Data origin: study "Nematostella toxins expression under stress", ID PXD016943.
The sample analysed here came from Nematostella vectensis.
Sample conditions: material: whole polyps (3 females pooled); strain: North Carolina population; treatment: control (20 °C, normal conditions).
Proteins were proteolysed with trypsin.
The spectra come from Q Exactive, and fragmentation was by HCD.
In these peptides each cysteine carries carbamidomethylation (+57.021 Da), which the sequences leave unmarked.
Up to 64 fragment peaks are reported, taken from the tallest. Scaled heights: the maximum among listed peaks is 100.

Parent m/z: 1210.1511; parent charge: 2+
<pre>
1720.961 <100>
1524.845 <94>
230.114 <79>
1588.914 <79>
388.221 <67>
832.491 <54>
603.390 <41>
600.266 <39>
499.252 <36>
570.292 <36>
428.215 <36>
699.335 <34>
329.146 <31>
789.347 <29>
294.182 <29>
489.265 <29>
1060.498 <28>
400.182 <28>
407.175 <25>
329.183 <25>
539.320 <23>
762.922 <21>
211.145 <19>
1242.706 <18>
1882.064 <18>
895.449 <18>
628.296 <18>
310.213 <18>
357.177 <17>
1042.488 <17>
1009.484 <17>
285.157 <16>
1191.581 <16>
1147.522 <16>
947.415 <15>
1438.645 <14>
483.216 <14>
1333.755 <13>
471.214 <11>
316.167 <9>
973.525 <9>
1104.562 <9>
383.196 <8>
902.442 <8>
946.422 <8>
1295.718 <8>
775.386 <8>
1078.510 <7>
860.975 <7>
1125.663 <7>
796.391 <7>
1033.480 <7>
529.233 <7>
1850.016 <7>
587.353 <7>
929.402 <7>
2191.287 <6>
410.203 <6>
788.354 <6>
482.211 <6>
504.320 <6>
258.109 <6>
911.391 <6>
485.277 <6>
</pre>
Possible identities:
1) AVDAAAAEPVPGQGLVNGSLLTPSGK (90%)
PTMs: none | Elemental formula: C105H175N29O36 | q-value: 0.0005 | Protein match: Calponin-homology (CH) domain-containing protein (NEMVEDRAFT_v1g239614, A7RNL3) | Location: 1985-2010 | Neutral mass: 2418.288 Da | Order not fixed by the main ion series: A1-A4, P11-Q13, G14-V16, N17-L21, P23-K26
Marked peaks: 388.221 is y4 | 489.265 is y5 | 973.525 is y10 | 1242.706 is y13 | 1524.845 is y16 | 762.922 is y16++ | 1720.961 is y18 | 860.975 is y18++ | 1850.016 is y19 | 357.177 is b4 | 428.215 is b5 | 499.252 is b6 | 570.292 is b7 | 699.335 is b8 | 796.391 is b9 | 895.449 is b10 | 410.203 is b5-H2O | 329.183 is a4 | 258.109 is int. DAA | 285.157 is int. AAAA | 294.182 is int. PVP | 329.146 is int. DAAA